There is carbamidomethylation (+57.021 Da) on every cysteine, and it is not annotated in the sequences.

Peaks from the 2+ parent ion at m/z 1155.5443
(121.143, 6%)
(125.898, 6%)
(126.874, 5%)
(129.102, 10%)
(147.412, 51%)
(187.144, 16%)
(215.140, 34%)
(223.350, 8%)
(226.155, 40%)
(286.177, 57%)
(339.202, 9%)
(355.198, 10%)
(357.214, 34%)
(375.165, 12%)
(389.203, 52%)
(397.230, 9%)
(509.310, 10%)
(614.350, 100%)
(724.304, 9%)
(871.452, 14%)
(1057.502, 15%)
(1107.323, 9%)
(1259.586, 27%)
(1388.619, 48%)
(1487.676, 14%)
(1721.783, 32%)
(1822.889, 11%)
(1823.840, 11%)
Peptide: TLAAMTSFVESDGEGAEPKPSVS
Posterior probability: 99%
Formula: C98H156N24O38S | Monoisotopic mass: 2309.0733 Da | Share of listed intensity explained: 78% | Source protein: Protein disulfide-isomerase (LOC113501048, A0A7E5WAY7) | Position in protein: 458-480 | Observed mass: 2309.074 Da | Peptide ends: one end was not made by the enzyme
Interpreted peaks: y4 at 389.203, y6 at 614.350, y9 at 871.452, y11 at 1057.502, y13 at 1259.586, y14 at 1388.619, y15 at 1487.676, y17 at 1721.783, b2 at 215.140, b3 at 286.177, b4 at 357.214, b4-18 at 339.202, a2 at 187.144, internal PK at 226.155, internal EPK at 355.198, internal PKPSV at 509.310

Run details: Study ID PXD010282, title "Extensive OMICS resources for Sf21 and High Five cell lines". Species in the dataset: Spodoptera frugiperda and Trichoplusia ni. Recorded for this sample: strain: High Five; material: cells; extract: tryptic peptides, high pH reversed-phase prefractionated; method: MaxQuant Andromeda peak list, HCD FTMS. Proteins were proteolysed with trypsin. The peak lists were processed by MaxQuant, which moves fragments of known charge to their 1+ m/z.